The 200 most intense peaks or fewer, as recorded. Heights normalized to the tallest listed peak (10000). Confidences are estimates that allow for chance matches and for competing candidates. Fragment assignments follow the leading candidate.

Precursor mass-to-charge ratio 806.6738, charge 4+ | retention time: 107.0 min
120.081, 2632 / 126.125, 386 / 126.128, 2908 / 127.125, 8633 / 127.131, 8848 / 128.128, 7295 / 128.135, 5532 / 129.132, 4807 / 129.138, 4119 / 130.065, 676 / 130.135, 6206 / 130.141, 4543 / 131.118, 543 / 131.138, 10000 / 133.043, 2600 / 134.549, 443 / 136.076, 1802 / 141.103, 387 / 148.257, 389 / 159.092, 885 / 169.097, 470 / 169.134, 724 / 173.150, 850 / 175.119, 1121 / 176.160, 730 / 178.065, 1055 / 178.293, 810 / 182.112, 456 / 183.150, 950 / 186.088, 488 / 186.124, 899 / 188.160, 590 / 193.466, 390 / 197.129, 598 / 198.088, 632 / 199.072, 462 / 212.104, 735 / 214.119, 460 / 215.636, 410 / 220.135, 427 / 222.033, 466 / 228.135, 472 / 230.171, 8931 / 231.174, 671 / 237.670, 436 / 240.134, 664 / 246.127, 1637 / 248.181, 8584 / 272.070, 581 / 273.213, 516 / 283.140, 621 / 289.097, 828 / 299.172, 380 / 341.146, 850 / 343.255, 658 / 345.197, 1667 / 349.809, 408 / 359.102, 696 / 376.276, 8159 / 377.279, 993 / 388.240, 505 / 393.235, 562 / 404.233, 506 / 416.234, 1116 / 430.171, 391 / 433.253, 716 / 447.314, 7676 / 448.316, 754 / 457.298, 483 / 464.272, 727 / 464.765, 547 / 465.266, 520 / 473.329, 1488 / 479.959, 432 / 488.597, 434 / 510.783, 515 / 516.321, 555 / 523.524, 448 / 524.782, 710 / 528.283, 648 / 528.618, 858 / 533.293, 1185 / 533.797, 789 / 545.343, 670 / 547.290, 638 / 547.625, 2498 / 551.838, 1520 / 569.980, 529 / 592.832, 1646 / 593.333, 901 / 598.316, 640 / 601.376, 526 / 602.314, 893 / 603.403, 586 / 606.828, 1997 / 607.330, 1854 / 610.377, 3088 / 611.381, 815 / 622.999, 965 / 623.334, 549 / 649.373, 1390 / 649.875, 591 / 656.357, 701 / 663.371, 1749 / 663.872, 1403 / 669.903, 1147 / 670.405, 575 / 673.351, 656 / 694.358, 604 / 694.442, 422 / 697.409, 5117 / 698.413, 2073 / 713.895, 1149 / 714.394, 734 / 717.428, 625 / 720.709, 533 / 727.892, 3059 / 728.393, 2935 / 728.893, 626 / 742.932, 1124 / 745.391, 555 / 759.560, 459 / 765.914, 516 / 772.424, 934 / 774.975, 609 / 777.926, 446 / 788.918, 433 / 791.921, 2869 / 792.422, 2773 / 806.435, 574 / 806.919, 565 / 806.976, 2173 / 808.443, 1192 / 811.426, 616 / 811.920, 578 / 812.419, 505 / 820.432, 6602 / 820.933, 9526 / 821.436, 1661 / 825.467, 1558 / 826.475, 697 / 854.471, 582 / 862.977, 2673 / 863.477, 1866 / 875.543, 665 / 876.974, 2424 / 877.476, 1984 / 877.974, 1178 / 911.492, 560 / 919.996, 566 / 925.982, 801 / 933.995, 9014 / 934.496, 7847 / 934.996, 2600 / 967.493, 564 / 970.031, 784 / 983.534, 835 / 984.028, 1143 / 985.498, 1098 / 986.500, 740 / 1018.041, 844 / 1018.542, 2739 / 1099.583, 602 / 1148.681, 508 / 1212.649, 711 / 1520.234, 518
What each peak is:
376.276  y1
447.314  y2
610.377  y3
697.409  y4
825.467  y5
985.498  y6
345.197  b1
416.234  b2
602.314  b3
673.351  b4
772.424  b5
464.765  b6 2+
533.293  b7 2+
1212.649  b8
606.828  b8 2+
663.371  b9 2+
727.892  b10 2+
791.921  b11 2+
528.283  b11 3+
820.432  b12 2+
547.290  b12 3+
876.974  b13 2+
933.995  b14 2+
622.999  b14 3+
983.534  b15 2+
808.443  y5-NH3
404.233  y5-H2O 2+
967.493  y6-H2O
911.492  b6-NH3
524.782  b7-NH3 2+
598.316  b8-NH3 2+
811.426  b12-H2O 2+
388.240  a2
186.088  internal-QG
186.124  internal-NV-CO
214.119  internal-NV
228.135  internal-IN
289.097  internal-C(+57.02)Q
299.172  internal-QGI
393.235  internal-VRH
464.272  internal-AVRH
120.081  immonium F
133.043  immonium C(cam)
136.076  immonium Y
159.092  immonium W
230.171  cleaved tag
126.125  reporter ion
126.128  reporter ion
127.125  reporter ion
127.131  reporter ion
128.128  reporter ion
128.135  reporter ion
129.132  reporter ion
129.138  reporter ion
130.135  reporter ion
130.141  reporter ion
131.138  reporter ion
231.174  cleaved tag isotope
377.279  y1 isotope
448.316  y2 isotope
465.266  b6 2+ isotope
528.618  b11 3+ isotope
533.797  b7 2+ isotope
607.330  b8 2+ isotope
611.381  y3 isotope
623.334  b14 3+ isotope
663.872  b9 2+ isotope
698.413  y4 isotope
728.393  b10 2+ isotope
728.893  b10 2+ 2nd isotope
792.422  b11 2+ isotope
820.933  b12 2+ isotope
821.436  b12 2+ 2nd isotope
826.475  y5 isotope
877.476  b13 2+ isotope
877.974  b13 2+ 2nd isotope
934.496  b14 2+ isotope
934.996  b14 2+ 2nd isotope
984.028  b15 2+ isotope
986.500  y6 isotope
Sequence: (+229.16)-DAWAVRHFIEQGINVC(+57.02)LC(+57.02)QSYAK(+229.16)
Confidence in the match: high, 99%
PTMs: a TMT 6/10/11-plex tag on the N-terminus, carbamidomethylation on C16, carbamidomethylation on C18 and a TMT 6/10/11-plex tag on K23
Molecular formula: C138[13C]8H225N37[15N]2O39S2
Error: +5.8 ppm
Share of listed intensity explained: 73%
Protein: Aspartate aminotransferase, mitochondrial (Got2, P05202)
Protein's organism: Mus musculus
Observed mass: 3222.666 Da
Order not shown by the fragments: C16-L17

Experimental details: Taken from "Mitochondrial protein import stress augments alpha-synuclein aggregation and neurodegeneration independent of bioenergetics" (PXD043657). Sample species: Mus musculus. Recorded for this sample: material: spinal cord, Triton X-100 insoluble fraction; extract: 0.5% Triton X-100 insoluble fraction. Digestion: trypsin. Instrument: Orbitrap Fusion Lumos.